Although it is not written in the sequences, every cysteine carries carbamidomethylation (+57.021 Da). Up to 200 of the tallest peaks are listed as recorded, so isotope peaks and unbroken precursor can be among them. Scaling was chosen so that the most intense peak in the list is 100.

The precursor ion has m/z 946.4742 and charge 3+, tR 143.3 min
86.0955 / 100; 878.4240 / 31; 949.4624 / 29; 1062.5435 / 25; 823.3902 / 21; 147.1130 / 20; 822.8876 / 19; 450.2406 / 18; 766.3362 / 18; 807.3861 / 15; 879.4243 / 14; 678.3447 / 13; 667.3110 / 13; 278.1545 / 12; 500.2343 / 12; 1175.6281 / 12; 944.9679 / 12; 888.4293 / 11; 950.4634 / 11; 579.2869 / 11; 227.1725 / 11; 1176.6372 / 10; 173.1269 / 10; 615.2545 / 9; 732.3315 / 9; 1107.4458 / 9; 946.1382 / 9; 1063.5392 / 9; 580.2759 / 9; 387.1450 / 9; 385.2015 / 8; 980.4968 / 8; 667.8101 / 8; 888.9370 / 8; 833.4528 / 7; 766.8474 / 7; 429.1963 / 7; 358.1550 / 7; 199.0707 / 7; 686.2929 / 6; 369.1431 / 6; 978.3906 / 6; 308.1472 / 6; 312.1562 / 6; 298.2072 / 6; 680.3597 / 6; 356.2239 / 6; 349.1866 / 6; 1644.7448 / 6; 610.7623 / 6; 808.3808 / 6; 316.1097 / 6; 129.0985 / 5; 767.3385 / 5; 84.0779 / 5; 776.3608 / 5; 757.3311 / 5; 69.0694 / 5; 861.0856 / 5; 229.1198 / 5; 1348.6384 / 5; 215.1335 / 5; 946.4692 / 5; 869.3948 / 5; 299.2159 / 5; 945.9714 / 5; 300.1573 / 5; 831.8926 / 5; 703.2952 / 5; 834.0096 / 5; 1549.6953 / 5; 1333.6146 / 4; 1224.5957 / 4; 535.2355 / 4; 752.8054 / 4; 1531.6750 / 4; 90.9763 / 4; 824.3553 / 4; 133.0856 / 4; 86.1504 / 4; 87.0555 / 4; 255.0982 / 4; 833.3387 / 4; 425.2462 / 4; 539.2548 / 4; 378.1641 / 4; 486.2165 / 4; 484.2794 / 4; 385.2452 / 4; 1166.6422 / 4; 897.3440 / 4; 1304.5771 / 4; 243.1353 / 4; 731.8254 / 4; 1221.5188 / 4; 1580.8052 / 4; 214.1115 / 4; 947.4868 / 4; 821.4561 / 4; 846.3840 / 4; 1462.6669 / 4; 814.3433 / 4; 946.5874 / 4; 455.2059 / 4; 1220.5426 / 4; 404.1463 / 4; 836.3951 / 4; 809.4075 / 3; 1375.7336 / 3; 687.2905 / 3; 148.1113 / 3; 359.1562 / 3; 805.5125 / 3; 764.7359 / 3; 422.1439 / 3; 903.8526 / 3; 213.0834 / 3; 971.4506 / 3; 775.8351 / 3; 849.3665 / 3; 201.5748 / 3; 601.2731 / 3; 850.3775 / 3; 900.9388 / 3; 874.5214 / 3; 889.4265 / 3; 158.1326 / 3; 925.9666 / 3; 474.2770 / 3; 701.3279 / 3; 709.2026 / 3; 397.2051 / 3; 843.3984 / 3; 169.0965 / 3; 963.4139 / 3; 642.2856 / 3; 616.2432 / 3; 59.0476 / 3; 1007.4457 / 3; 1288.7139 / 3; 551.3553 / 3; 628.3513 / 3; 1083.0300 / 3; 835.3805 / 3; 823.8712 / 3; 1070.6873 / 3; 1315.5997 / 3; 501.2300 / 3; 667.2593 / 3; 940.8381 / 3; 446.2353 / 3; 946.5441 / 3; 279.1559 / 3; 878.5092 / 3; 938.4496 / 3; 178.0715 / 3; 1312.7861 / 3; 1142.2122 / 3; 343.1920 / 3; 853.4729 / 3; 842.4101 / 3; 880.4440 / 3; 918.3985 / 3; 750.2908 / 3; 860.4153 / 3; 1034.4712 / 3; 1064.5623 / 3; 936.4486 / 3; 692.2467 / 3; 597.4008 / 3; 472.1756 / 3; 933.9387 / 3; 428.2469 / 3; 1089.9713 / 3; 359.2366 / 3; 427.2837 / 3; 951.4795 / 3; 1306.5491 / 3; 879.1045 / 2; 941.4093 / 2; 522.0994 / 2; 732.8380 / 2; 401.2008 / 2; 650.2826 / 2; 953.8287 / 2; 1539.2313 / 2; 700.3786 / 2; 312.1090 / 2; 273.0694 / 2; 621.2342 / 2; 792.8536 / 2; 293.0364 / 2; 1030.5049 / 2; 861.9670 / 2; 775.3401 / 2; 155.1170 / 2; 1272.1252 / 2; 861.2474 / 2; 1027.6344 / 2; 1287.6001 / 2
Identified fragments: y_1 +K 147.1130, y_2 +M 278.1545, y_3 +A 349.1866, y_4 +T 450.2406, y_5 +E 579.2869, y_6 +V 678.3447, y_7 +E 807.3861, y_8 +A 878.4240, y_9 +A 949.4624, y_10 +L 1062.5435, y_11 +I 1175.6281, y_12 +I 1288.7139, y_13 +S 1375.7336, b_2 +ID 229.1198, b_3 +E 358.1550, b_4 +A 429.1963, b_5 +A 500.2343, b_6 +D 615.2545, b_7 +A 686.2929, b_8 +Y 849.3665, b_9 +E 978.3906, b_10 +E 1107.4458, b_11 +L 1220.5426, b_12 +L 1333.6146, b_13 +E 1462.6669, b_14 +S 1549.6953, y_8-H2O 860.4153, b_12-H2O 1315.5997, b_14-H2O 1531.6750, b_15-H2O 1644.7448, a_4 401.2008, precursor+++ 946.4692, int LL 227.1725, int EL 243.1353, int YEEL 535.2355, immonium L/I 86.0955, y_2 iso1 279.1559, b_3 iso1 359.1562, b_7 iso1 687.2905, b_8 iso1 850.3775, y_8 iso1 879.4243, y_9 iso1 950.4634, y_10 iso1 1063.5392, y_11 iso1 1176.6372
Call: IDEAADAYEELLESIILAAEVETAMK
Match confidence: confident
Mods: none
Precursor error: +2.4 ppm
Bonds covered: 24 of 25
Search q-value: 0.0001
Species: Haloferax mediterranei
Measured neutral mass: 2836.401 Da
Residues whose order the peaks leave open: I1-D2

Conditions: In terms of species, the sample is from Haloferax mediterranei ATCC 33500. Experimental condition: strain: R-4 (ATCC 33500); material: membrane fraction (detergent micelles); genotype: wild type; treatment: anaerobic with 50 mM nitrate (denitrifying); time: 6 days anaerobic incubation; medium: 20% salt water with 0.5% yeast extract; extract: Triton X-100 solubilised membrane proteins; method: reversed-phase peptide LC, positive ESI QTOF, Auto MS/MS. Digested with trypsin. Note that fragmentation was by CID.